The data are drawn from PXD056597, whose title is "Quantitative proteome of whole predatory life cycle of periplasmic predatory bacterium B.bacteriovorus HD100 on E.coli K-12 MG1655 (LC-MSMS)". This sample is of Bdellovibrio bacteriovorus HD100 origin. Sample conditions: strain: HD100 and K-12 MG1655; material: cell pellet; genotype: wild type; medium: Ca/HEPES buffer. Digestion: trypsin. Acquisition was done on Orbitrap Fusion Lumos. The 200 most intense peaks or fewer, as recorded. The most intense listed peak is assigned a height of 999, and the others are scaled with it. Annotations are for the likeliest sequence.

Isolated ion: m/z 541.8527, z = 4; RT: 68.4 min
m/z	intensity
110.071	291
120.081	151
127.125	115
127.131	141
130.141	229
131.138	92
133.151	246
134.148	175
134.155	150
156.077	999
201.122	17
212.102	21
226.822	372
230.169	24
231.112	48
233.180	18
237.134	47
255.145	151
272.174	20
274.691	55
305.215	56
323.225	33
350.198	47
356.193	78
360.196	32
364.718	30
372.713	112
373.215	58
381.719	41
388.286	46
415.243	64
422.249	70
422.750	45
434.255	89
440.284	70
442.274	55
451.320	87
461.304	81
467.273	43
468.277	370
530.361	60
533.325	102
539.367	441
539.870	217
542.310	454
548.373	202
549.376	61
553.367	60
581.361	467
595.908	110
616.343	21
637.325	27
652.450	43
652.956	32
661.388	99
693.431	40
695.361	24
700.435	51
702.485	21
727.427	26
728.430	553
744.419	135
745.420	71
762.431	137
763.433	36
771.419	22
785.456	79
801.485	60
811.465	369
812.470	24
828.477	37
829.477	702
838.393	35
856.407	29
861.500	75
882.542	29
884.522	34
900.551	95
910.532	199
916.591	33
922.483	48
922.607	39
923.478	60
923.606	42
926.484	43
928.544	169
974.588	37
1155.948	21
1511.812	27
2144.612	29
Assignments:
ion	m/z
reporter ion	127.13
reporter ion	127.13
reporter ion	130.14
reporter ion	131.14
reporter ion	133.15
reporter ion	134.15
reporter ion	134.16
y2^2	274.69
cleaved tag	305.22
b1	434.26
y1	451.32
y2-H2O	530.36
b2	533.33
y4^2	539.37
y4^2 13C	539.87
y2	548.37
y2 13C	549.38
y5^2	595.91
y6^2	652.45
y6^2 13C	652.96
b3	661.39
b4-H2O	744.42
b4-H2O 13C	745.42
b4	762.43
b4 13C	763.43
b5	861.50
b6	974.59
Ranking:
1. [TMTpro]-EVQTVLLPK[TMTpro]PK[TMTpro] (prob. 99%)
PTMs: a TMTpro tag on the N-terminus, a TMTpro tag on K9 and a TMTpro tag on K11; Formula: C82[13C]21H177N17[15N]6O25; Error: +0.2 ppm; Bond coverage: 9 of 10; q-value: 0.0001; Protein match: Putative sigma factor regulation protein (Bd3013, Q6MIY1); Taxon: Bdellovibrio bacteriovorus